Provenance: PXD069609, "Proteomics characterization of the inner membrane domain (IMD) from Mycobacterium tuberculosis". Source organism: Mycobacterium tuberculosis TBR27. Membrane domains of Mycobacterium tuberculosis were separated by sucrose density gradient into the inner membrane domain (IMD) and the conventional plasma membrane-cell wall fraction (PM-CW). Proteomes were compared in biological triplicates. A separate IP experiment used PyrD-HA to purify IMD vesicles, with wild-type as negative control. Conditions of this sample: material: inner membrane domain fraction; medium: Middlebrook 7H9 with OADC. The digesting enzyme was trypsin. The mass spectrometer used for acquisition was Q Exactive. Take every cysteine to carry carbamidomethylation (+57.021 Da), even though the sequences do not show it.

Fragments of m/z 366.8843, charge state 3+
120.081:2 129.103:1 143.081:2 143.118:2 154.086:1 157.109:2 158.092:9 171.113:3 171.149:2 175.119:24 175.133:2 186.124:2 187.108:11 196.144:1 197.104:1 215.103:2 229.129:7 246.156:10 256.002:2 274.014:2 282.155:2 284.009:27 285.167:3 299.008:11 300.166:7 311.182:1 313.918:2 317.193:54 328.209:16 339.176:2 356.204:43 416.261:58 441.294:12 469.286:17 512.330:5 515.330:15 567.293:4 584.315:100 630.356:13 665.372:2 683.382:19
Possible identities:
#1 RGAAIDVVAAR [99%]
PTMs: none
Chemical formula: C46H83N17O14
Precursor mass error: +0.5 ppm
Matched intensity: 87%
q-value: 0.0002
Residues whose order the peaks leave open: R1-A3
Fragment assignments: b6 584.315 | y4 416.261 | y3 317.193 | b4 356.204 | y1 175.119 | b7 683.382 | b5 469.286 | a4 328.209 | y5 515.330 | y6 630.356 | a5 441.294 | DV-CO internal 187.108 | y2 246.156 | y1-NH3 158.092 | y2-NH3 229.129 | y3-NH3 300.166 | b6-NH3 567.293 | b3 285.167 | VA internal 171.113 | DV internal 215.103 | b7-H2O 665.372 | AA internal 143.081 | y1-H2O 157.109 | VA-CO internal 143.118 | b4-NH3 339.176 | b2-NH3 197.104